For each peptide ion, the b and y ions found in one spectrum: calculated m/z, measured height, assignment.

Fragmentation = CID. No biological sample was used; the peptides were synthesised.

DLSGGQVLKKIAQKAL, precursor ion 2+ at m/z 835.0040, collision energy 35
<peaks>
777.490 / 999 "y15++"
769.457 / 690 "b15++"
733.938 / 232 "b14++"
771.509 / 195 "y7"
720.948 / 177 "y14++"
770.404 / 122 "b8"
1012.688 / 85 "y9"
1139.678 / 76 "b11"
677.432 / 72 "y13++"
1210.715 / 69 "b12"
899.604 / 60 "y8"
657.320 / 55 "b7"
1026.594 / 52 "b10"
643.414 / 51 "y6"
898.499 / 45 "b9"
1338.774 / 44 "b13"
648.922 / 41 "y12++"
1111.756 / 37 "y10"
530.330 / 35 "y5"
558.252 / 32 "b6"
669.891 / 31 "b13++"
556.382 / 31 "y10++"
570.343 / 27 "b11++"
620.411 / 27 "y11++"
459.293 / 22 "y4"
331.234 / 22 "y3"
1440.890 / 21 "y14"
373.172 / 20 "b4"
430.193 / 17 "b5"
316.150 / 17 "b3"
1239.815 / 10 "y11"
450.305 / 8 "y8++"
1296.836 / 8 "y12"
1353.858 / 5 "y13"
1537.906 / 1 "b15"
</peaks>

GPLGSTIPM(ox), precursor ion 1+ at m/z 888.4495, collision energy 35
<peaks>
626.351 / 999 "b7"
723.404 / 276 "b8"
564.270 / 131 "y5"
513.267 / 62 "b6"
263.106 / 55 "y2"
477.238 / 52 "y4"
376.190 / 35 "y3"
325.187 / 30 "b4"
412.219 / 28 "b5"
268.166 / 25 "b3"
621.291 / 19 "y6"
734.375 / 9 "y7"
</peaks>

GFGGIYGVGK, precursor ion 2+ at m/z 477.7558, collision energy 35
<peaks>
750.414 / 999 "y8"
751.377 / 506 "b8"
523.287 / 491 "y5"
432.224 / 282 "b5"
205.097 / 240 "b2"
693.393 / 138 "y7"
360.224 / 126 "y4"
204.134 / 108 "y2"
636.372 / 83 "y6"
595.287 / 80 "b6"
375.711 / 70 "y8++"
262.119 / 60 "b3"
262.147 / 60 "y5++"
319.140 / 48 "b4"
449.245 / 42 "y9++"
303.203 / 17 "y3"
808.399 / 16 "b9"
652.309 / 14 "b7"
147.113 / 5 "y1"
347.200 / 1 "y7++"
</peaks>

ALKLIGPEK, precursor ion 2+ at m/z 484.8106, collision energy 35
<peaks>
392.750 / 999 "y7++"
656.398 / 779 "y6"
430.230 / 729 "y4"
543.314 / 602 "y5"
539.392 / 449 "b5"
426.307 / 431 "b4"
784.493 / 386 "y7"
449.292 / 213 "y8++"
822.508 / 180 "b8"
313.223 / 108 "b3"
373.208 / 104 "y3"
596.413 / 81 "b6"
185.128 / 63 "b2"
147.113 / 58 "y1"
693.466 / 51 "b7"
276.155 / 18 "y2"
347.237 / 17 "b7++"
272.160 / 17 "y5++"
328.703 / 14 "y6++"
270.199 / 13 "b5++"
897.577 / 5 "y8"
</peaks>

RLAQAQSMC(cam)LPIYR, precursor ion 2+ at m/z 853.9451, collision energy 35
<peaks>
1159.571 / 999 "b10"
1532.771 / 484 "b13"
821.434 / 413 "y6"
548.319 / 316 "y4"
1369.708 / 306 "b12"
1550.782 / 280 "y13"
1437.698 / 241 "y12"
1046.487 / 237 "b9"
1039.506 / 224 "y8"
1238.602 / 194 "y10"
668.384 / 168 "b6"
886.456 / 168 "b8"
661.403 / 166 "y5"
1167.565 / 160 "y9"
952.474 / 155 "y7"
755.416 / 104 "b7"
469.288 / 92 "b4"
540.325 / 86 "b5"
628.816 / 80 "b11++"
1366.661 / 77 "y11"
338.182 / 68 "y2"
580.289 / 57 "b10++"
523.747 / 45 "b9++"
685.358 / 31 "b12++"
341.230 / 28 "b3"
451.266 / 24 "y3"
619.805 / 22 "y10++"
719.352 / 21 "y12++"
443.732 / 19 "b8++"
766.889 / 17 "b13++"
1256.624 / 13 "b11"
520.257 / 12 "y8++"
270.192 / 12 "b2"
378.212 / 9 "b7++"
</peaks>

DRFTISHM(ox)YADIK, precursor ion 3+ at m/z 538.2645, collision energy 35
<peaks>
677.298 / 999 "b11++"
260.197 / 202 "y2"
619.785 / 39 "b10++"
520.251 / 37 "b4"
733.840 / 34 "b12++"
502.735 / 31 "b8++"
720.367 / 29 "b6"
756.360 / 20 "y6"
633.336 / 19 "b5"
429.217 / 18 "b7++"
584.266 / 18 "b9++"
609.324 / 15 "y5"
857.426 / 13 "b7"
447.213 / 10 "y7++"
490.729 / 9 "y8++"
671.329 / 5 "y11++"
446.261 / 5 "y4"
375.224 / 3 "y3"
893.419 / 3 "y7"
419.204 / 3 "b3"
272.135 / 3 "b2"
360.687 / 2 "b6++"
749.380 / 2 "y12++"
378.683 / 1 "y6++"
547.271 / 1 "y9++"
1004.462 / 1 "b8"
980.451 / 1 "y8"
305.166 / 1 "y5++"
188.116 / 1 "y3++"
317.171 / 1 "b5++"
1353.589 / 1 "b11"
210.106 / 1 "b3++"
</peaks>

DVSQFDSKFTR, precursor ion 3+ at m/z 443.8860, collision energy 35
<peaks>
558.278 / 999 "y9++"
215.103 / 79 "b2"
319.685 / 44 "y5++"
423.235 / 29 "y3"
450.732 / 26 "y7++"
514.762 / 24 "y8++"
175.119 / 10 "y1"
377.198 / 10 "y6++"
430.193 / 8 "b4"
302.135 / 7 "b3"
692.289 / 5 "b6"
577.262 / 4 "b5"
276.167 / 3 "y2"
276.169 / 3 "y4++"
578.269 / 3 "b10++"
551.330 / 3 "y4"
607.812 / 3 "y10++"
454.211 / 3 "b8++"
638.362 / 2 "y5"
527.746 / 2 "b9++"
212.121 / 1 "y3++"
753.389 / 1 "y6"
900.457 / 1 "y7"
779.321 / 1 "b7"
907.416 / 1 "b8"
</peaks>

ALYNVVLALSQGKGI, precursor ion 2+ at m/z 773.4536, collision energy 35
<peaks>
957.577 / 999 "b9"
589.330 / 809 "y6"
844.493 / 508 "b8"
985.604 / 424 "y10"
707.906 / 412 "b14++"
886.536 / 359 "y9"
702.414 / 324 "y7"
660.372 / 323 "b6"
561.303 / 260 "b5"
679.396 / 204 "b13++"
1044.609 / 200 "b10"
1357.784 / 171 "b13"
681.393 / 137 "y13++"
374.240 / 120 "y4"
1229.689 / 119 "b12"
502.298 / 111 "y5"
1172.667 / 105 "b11"
1414.805 / 96 "b14"
773.452 / 73 "y8"
773.456 / 73 "b7"
1198.715 / 67 "y12"
1084.672 / 59 "y11"
317.218 / 52 "y3"
348.192 / 39 "b3"
462.235 / 30 "b4"
1361.779 / 29 "y13"
387.229 / 4 "y8++"
493.306 / 4 "y10++"
</peaks>

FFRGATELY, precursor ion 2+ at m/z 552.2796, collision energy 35
<peaks>
461.743 / 999 "b8++"
922.478 / 826 "b8"
809.394 / 519 "b7"
809.415 / 519 "y7"
182.081 / 260 "y1"
295.144 / 218 "b2"
295.165 / 218 "y2"
405.201 / 90 "b7++"
405.211 / 90 "y7++"
579.304 / 89 "b5"
680.352 / 87 "b6"
451.245 / 57 "b3"
525.255 / 55 "y4"
653.314 / 22 "y6"
424.208 / 17 "y3"
508.267 / 11 "b4"
478.745 / 6 "y8++"
340.679 / 6 "b6++"
956.484 / 4 "y8"
596.293 / 3 "y5"
</peaks>

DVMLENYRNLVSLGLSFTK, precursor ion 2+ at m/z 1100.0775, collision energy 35
<peaks>
1347.673 / 999 "b11"
1042.564 / 656 "y18++"
852.483 / 645 "y8"
1547.789 / 588 "b13"
652.366 / 386 "y6"
1717.894 / 331 "b15"
1434.705 / 261 "b12"
993.030 / 247 "y17++"
1248.604 / 208 "b10"
1951.995 / 194 "b17"
482.261 / 178 "y4"
806.446 / 176 "y14++"
951.551 / 162 "y9"
765.451 / 152 "y7"
1021.477 / 142 "b8"
1334.779 / 130 "y12"
1604.810 / 128 "b14"
1804.926 / 125 "b16"
1064.635 / 118 "y10"
1740.928 / 107 "y15"
1611.885 / 104 "y14"
927.510 / 101 "y16++"
674.340 / 85 "b11++"
595.345 / 74 "y5"
1497.842 / 73 "y13"
865.376 / 72 "b7"
624.806 / 67 "b10++"
870.968 / 57 "y15++"
976.501 / 53 "b17++"
1178.678 / 51 "y11"
859.451 / 50 "b15++"
1135.520 / 48 "b9"
588.270 / 42 "b5"
395.229 / 42 "y3"
702.313 / 42 "b6"
802.909 / 38 "b14++"
568.264 / 37 "b9++"
459.227 / 32 "b4"
1854.012 / 23 "y16"
346.143 / 20 "b3"
749.425 / 20 "y13++"
774.398 / 8 "b13++"
476.279 / 3 "y9++"
</peaks>

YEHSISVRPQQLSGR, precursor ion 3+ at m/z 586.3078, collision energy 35
<peaks>
664.376 / 999 "y12++"
732.905 / 550 "y13++"
564.318 / 460 "y10++"
620.860 / 280 "y11++"
520.802 / 137 "y9++"
430.172 / 126 "b3"
471.267 / 83 "y8++"
517.204 / 61 "b4"
797.426 / 42 "y14++"
630.288 / 41 "b5"
560.315 / 37 "y5"
785.426 / 31 "y7"
486.749 / 30 "b8++"
293.113 / 29 "b2"
535.275 / 24 "b9++"
717.320 / 21 "b6"
719.875 / 15 "b12++"
393.217 / 12 "y7++"
432.257 / 7 "y4"
816.389 / 7 "b7"
791.902 / 7 "b14++"
763.392 / 6 "b13++"
688.374 / 6 "y6"
319.172 / 5 "y3"
972.490 / 4 "b8"
941.528 / 4 "y8"
1040.596 / 3 "y9"
599.304 / 3 "b10++"
315.648 / 2 "b5++"
259.106 / 2 "b4++"
175.119 / 1 "y1"
359.164 / 1 "b6++"
344.690 / 1 "y6++"
280.661 / 1 "y5++"
1069.542 / 1 "b9"
232.140 / 1 "y2"
</peaks>